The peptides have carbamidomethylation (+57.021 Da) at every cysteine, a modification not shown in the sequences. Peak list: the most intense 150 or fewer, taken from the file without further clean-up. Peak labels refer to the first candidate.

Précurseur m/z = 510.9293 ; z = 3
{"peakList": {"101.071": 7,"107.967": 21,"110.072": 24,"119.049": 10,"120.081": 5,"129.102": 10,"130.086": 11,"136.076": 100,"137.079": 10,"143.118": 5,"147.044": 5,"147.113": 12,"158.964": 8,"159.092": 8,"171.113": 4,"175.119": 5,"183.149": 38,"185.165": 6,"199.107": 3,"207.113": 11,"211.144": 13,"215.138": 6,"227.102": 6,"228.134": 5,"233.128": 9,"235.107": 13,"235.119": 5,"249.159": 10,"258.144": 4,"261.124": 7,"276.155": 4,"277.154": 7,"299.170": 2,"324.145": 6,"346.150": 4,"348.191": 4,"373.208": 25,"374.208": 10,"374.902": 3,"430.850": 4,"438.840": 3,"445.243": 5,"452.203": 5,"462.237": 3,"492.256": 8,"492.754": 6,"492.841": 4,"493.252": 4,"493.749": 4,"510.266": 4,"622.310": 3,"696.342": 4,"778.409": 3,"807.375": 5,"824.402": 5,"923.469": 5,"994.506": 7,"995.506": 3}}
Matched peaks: 147.11 = y1 +K, 276.16 = y2 +E, 373.21 = y3 +P, 696.34 = y5 +WH, 824.40 = y6 +Q, 923.47 = y7 +V, 462.24 = y7(2+), 994.51 = y8 +A, 261.12 = b2 +YP, 129.10 = y1-18, 130.09 = y1-17, 258.14 = y2-18, 492.26 = y4-18, 807.38 = y6-17, 233.13 = a2, 143.12 = AV-28 internal, 171.11 = AV internal, 183.15 = PI-28 internal, 199.11 = PE-28 internal, 207.11 = YA-28 internal, 211.14 = PI internal, 227.10 = PE internal, 228.13 = VQ internal, 235.11 = YA internal, 235.12 = HP internal, 249.16 = IY-28 internal, 277.15 = IY internal, 299.17 = AVQ internal, 324.15 = WH internal, 348.19 = IYA internal, 374.21 = PIY internal, 445.24 = PIYA internal, 452.20 = QWH internal, 101.07 = Q immonium, 110.07 = H immonium, 136.08 = Y immonium, 159.09 = W immonium, 137.08 = Y immonium M+1, 995.51 = y8 M+1
Top candidate: YPIYAVQWHPEK
Confidence in the match: confident, 99%
Molecular formula: C75H103N17O18
Monoisotopic mass: 1529.7667 Da
Precursor mass error: -0.4 ppm
Intensity explained: 80%
Protein match: Gamma-glutamyl hydrolase (Ggh, Q62867)
Species: Rattus norvegicus
Observed mass: 1529.766 Da
Order not shown by the fragments: Y1-P2, I3-Y4, W8-H9

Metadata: The sample material stems from Rattus norvegicus. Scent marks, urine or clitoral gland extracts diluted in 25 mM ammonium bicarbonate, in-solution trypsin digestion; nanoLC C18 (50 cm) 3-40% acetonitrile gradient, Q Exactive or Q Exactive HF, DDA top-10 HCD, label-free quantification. Conditions of this sample: method: nanoLC-MS/MS, data-dependent acquisition, label-free. Digest: trypsin.